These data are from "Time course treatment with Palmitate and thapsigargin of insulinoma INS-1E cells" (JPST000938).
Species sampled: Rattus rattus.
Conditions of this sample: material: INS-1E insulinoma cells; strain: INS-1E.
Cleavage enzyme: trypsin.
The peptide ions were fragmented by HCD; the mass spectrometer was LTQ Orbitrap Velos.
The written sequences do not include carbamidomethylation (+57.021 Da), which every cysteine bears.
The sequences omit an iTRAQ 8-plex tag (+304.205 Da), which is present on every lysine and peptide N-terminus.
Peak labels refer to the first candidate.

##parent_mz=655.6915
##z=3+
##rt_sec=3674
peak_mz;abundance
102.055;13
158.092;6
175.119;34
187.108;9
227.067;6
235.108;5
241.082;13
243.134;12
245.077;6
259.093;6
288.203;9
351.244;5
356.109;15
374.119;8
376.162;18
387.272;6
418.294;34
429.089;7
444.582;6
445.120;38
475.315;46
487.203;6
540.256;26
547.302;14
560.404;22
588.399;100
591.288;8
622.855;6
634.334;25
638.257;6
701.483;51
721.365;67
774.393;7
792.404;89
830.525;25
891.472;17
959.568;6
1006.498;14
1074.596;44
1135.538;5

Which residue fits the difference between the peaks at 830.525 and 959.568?
They sit 129.043 apart, and that matches glutamate (E) (residue mass 129.043).

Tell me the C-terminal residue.
That is arginine (R).

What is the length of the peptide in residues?
Length: 15 residues.

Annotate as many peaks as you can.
[(175.12, "y1+ +R"), (288.20, "y2+ +L"), (387.27, "y3+ +V"), (547.30, "y4+ +C"), (634.33, "y5+ +S"), (721.37, "y6+ +S"), (792.40, "y7+ +A"), (891.47, "y8+ +V"), (1006.50, "y9+ +D"), (1135.54, "y10+ +E"), (774.39, "y14++"), (418.29, "b1+ +L"), (475.32, "b2+ +G"), (588.40, "b3+ +L"), (701.48, "b4+ +I"), (830.53, "b5+ +E"), (959.57, "b6+ +E"), (1074.60, "b7+ +D"), (158.09, "y1-NH3+"), (560.40, "a3+"), (227.07, "ED-H2O internal"), (241.08, "EE-H2O internal"), (243.13, "IE internal"), (245.08, "ED internal"), (259.09, "EE internal"), (356.11, "EED-H2O internal"), (374.12, "EED internal"), (487.20, "IEED internal"), (102.06, "imm E")]

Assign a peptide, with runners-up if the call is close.
* LGLIEEDVASSCVLR	99%

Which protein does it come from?
Serine/arginine repetitive matrix 2 (Srrm2, A0A8I6A2Y2, Rattus norvegicus), residues 1135 to 1149.

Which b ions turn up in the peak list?
b1, b2, b3, b4, b5, b6 and b7.

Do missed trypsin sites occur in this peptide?
No site was missed.

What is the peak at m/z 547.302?
m/z 547.302 corresponds to y4+, i.e. the last 4 residues (CVLR), charge 1+.